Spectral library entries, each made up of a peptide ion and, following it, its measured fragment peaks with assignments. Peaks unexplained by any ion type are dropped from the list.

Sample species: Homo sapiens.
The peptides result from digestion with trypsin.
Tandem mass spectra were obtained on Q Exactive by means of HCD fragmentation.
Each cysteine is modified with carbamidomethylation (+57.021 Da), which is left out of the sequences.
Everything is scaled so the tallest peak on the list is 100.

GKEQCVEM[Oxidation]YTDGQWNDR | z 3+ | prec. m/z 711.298
136.076   60 imm(Y)
175.119   62 y1
186.123   7 b2
290.145   100 y2
404.186   13 y3
590.263   25 y4
685.297   7 b6-NH3
702.327   12 b6
705.620   7 precursor-NH3^3+
775.350   27 y6
890.385   30 y7
978.391   7 b8
991.420   23 y8
1154.468   6 y9
1155.474   7 y9 iso1
Certainty: almost certain, 99%